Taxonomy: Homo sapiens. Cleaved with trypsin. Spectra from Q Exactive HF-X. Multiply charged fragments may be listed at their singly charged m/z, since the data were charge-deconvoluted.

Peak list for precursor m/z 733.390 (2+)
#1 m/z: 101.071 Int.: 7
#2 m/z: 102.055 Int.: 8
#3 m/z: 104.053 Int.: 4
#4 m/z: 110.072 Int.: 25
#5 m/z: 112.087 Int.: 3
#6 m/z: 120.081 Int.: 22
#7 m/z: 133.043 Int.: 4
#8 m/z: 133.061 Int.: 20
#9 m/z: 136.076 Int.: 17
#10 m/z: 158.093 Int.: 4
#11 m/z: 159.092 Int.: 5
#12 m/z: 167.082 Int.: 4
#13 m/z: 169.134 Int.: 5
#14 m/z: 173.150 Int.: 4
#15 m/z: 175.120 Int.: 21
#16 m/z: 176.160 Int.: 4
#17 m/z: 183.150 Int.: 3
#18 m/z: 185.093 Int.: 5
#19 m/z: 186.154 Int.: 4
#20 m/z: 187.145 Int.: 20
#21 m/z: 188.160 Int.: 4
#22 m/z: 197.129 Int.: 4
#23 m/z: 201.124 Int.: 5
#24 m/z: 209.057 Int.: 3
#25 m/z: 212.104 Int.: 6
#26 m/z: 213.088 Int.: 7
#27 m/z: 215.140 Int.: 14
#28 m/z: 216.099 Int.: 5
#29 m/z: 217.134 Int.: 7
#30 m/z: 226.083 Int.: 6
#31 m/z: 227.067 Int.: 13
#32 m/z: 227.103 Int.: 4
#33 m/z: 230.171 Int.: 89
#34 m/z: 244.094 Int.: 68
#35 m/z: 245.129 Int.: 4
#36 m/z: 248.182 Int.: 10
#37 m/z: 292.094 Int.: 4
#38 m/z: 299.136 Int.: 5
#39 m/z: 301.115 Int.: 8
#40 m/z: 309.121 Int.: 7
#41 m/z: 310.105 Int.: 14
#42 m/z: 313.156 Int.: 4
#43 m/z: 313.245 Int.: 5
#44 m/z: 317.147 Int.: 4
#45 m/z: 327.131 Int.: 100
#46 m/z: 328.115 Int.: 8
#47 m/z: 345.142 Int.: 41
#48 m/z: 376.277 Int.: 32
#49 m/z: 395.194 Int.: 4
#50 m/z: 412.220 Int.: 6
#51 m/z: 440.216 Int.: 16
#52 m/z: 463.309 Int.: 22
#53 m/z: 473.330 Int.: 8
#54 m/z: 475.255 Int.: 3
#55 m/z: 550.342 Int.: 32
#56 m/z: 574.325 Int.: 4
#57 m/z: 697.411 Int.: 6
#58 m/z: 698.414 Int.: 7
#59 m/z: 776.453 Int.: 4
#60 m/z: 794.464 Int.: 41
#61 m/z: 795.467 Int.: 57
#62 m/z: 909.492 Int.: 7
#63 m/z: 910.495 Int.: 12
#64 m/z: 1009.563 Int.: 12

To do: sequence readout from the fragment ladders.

Since the precursor at m/z 733.390 has charge 2+, its neutral mass is 1464.765 Da.

Take water plus a proton (19.018) as the start and read the y series from the C-terminus:
y1 376.277: +357.259 = K(+229.16)
y2 463.309: +87.032 = S
y3 550.342: +87.033 = S
y4 697.411: +147.069 = F
y5 794.464: +97.053 = P
y6 909.492: +115.028 = D
Final y -> MH+: 556.28 = a stretch of undetermined residues

We read the b series from the N-terminus, starting from a proton (1.007):
b2 244.094: +243.087 = a mass that would fit D + Q, or E + N, or G + W
b3 345.142: +101.048 = T

Given the precursor mass, the b ion at 345.142 and the y ion at 909.492 break bonds that are 212.15 apart: a mass that would fit L/I + V

These singly charged ions give only part of the sequence: [gap 243.087]T[gap 212.15]DPFSSK[TMT6plex].

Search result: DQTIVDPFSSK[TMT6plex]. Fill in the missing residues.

243.087: DQ, 243.086 by calculation
212.15: IV, 212.152 by calculation
The peptide's calculated mass is 1464.766 Da.

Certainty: 0.99
Annotation:
- immonium Q, 101.071
- immonium F, 120.081
- int(DP-CO), 185.093
- int(TI-CO), 187.145
- int(TI-H2O), 197.129
- int(DP), 213.088
- int(TI), 215.140
- a2, 216.099
- int(PF-CO), 217.134
- b2-H2O, 226.083
- b2-NH3, 227.067
- whole tag, 230.171
- b2, 244.094
- int(PF), 245.129
- a3, 317.147
- b3-H2O, 327.131
- b3-NH3, 328.115
- b3, 345.142
- y1, 376.277
- b4-H2O, 440.216
- y2, 463.309
- y3, 550.342
- y4, 697.411
- y5-H2O, 776.453
- y5, 794.464
- y6, 909.492